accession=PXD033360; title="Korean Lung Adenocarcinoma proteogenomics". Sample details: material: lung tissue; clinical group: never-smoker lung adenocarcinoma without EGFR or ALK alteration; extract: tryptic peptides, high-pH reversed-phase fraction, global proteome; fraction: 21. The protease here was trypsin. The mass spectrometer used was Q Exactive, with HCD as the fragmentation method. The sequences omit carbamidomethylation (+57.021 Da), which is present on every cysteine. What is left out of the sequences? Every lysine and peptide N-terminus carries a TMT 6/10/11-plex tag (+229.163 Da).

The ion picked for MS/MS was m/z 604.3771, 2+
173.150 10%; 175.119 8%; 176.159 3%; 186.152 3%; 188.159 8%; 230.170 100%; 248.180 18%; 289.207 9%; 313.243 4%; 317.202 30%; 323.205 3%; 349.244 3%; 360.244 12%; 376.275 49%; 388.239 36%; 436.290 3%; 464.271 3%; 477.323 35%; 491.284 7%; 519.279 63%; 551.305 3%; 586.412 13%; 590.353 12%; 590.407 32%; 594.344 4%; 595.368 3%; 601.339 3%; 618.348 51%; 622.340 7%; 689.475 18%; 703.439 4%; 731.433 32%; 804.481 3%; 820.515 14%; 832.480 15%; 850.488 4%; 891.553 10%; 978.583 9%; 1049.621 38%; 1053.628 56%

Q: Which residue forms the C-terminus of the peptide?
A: Lysine, i.e. K.

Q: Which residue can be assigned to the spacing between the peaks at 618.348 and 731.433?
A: The gap amounts to 113.085; the matching residue is leucine or isoleucine (L/I) at residue mass 113.084.

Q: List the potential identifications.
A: SAMVLTK
Certainty: very high

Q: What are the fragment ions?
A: 376.275 y1 | 477.323 y2 | 590.407 y3 | 689.475 y4 | 820.515 y5 | 891.553 y6 | 317.202 b1 | 388.239 b2 | 519.279 b3 | 618.348 b4 | 731.433 b5 | 832.480 b6 | 289.207 a1 | 360.244 a2 | 491.284 a3 | 590.353 a4 | 703.439 a5 | 804.481 a6 | 595.368 parent-H2O++ | 230.170 whole tag

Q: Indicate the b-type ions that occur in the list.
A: b1, b2, b3, b4, b5 and b6.

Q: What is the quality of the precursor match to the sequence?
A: From the calculated m/z, 604.3779, an error of -1.3 ppm follows.

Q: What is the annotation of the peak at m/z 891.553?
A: What appears at m/z 891.553 is y6, namely the last 6 residues (AMVLTK), charge 1+.